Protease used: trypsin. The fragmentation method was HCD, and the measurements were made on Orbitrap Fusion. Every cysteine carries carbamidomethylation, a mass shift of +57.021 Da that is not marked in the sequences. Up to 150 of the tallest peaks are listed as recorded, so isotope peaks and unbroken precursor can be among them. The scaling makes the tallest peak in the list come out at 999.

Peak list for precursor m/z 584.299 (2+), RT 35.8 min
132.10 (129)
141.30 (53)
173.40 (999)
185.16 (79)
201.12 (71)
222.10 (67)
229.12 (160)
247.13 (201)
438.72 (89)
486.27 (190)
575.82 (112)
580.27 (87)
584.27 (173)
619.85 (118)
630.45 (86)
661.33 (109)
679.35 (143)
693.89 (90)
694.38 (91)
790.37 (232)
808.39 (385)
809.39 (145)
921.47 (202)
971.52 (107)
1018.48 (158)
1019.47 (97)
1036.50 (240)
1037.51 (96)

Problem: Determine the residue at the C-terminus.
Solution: Leucine or isoleucine, symbol L/I.

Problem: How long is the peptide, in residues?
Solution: The peptide is 10 residues long.

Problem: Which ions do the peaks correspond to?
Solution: 132.10 (y1) | 229.12 (y2-H2O) | 247.13 (y2) | 580.27 (b5) | 661.33 (b6-H2O) | 679.35 (b6) | 790.37 (b7-H2O) | 808.39 (b7) | 809.39 (b7 13C) | 921.47 (b8) | 1018.48 (b9-H2O) | 1036.50 (b9) | 1037.51 (b9 13C)

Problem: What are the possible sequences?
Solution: EALHEVELDL (0.99)

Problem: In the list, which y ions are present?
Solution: y1 and y2.

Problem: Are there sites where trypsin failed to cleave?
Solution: Missed cleavages: none.

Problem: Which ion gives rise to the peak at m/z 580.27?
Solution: The ion b5 accounts for m/z 580.27: the first 5 residues (EALHE), charge 1+.